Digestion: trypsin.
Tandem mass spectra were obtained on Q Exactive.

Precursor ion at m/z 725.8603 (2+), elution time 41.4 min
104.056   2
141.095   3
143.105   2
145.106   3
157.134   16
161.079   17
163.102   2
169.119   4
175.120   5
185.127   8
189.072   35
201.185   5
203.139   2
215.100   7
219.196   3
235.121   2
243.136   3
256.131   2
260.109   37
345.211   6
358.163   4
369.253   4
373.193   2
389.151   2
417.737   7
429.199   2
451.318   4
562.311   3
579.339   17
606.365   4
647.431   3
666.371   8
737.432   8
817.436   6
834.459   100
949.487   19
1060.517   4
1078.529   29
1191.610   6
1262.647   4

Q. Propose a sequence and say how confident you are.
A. GMAIEDPASPHGIR (0.99)

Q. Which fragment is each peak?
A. 104.06 [immonium M] | 157.13 [internal-AI-28] | 175.12 [y1] | 185.13 [internal-AI] | 189.07 [b2] | 235.12 [internal-PH] | 243.14 [internal-IE] | 256.13 [internal-PAS] | 260.11 [b3] | 358.16 [internal-IED] | 373.19 [b4] | 417.74 [y8^2+] | 429.20 [internal-AIED] | 562.31 [y5-17] | 579.34 [y5] | 666.37 [y6] | 817.44 [y8-17] | 834.46 [y8] | 949.49 [y9] | 1060.52 [y10-18] | 1078.53 [y10] | 1191.61 [y11] | 1262.65 [y12]

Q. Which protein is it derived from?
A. Lipoxygenase (Lalb_Chr22g0351931, A0A6A4NE44, Lupinus albus), residues 611 to 624.

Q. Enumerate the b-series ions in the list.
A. b2, b3 and b4.